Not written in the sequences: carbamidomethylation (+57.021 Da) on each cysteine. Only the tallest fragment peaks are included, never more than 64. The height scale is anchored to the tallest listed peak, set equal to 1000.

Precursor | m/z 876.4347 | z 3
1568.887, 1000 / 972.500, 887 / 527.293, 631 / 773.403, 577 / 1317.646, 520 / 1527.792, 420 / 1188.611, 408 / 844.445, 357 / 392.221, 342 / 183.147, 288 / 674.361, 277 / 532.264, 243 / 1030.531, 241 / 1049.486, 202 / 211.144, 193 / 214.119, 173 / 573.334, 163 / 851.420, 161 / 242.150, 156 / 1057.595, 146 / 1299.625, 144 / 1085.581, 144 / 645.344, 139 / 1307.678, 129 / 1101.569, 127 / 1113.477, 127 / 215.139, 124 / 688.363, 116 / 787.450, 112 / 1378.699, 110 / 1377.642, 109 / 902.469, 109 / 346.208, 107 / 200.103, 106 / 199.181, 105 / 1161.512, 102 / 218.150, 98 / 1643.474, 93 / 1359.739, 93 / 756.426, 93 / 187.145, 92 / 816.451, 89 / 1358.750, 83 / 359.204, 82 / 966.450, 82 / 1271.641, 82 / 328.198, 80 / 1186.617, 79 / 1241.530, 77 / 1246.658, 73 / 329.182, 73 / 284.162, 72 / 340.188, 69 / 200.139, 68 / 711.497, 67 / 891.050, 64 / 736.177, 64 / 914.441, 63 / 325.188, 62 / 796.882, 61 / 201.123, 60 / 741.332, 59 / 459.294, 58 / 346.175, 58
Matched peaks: 218.150 [y2]; 346.208 [y3]; 459.294 [y4]; 573.334 [y5]; 688.363 [y6]; 851.420 [y7]; 966.450 [y8]; 1113.477 [y9]; 1241.530 [y10]; 532.264 [b4]; 645.344 [b5]; 773.403 [b6]; 844.445 [b7]; 972.500 [b8]; 1085.581 [b9]; 1186.617 [b10]; 200.139 [y2-H2O]; 201.123 [y2-NH3]; 328.198 [y3-H2O]; 329.182 [y3-NH3]; 1049.486 [y9-CH4SO]; 816.451 [a7]; 1057.595 [a9]
Ranked matches:
1. NRFNLQAQLTSLQM(+15.99)DYDNLQAK 99%
Modifications: oxidation on M14; Molecular formula: C112H179N33O38S; Explained intensity: 36%; Bonds covered: 16 of 21

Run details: The sample comes from Schistosoma mansoni. The sample: material: esophageal fragment; time: adult, 45 days after mouse infection. Proteolytic enzyme: trypsin.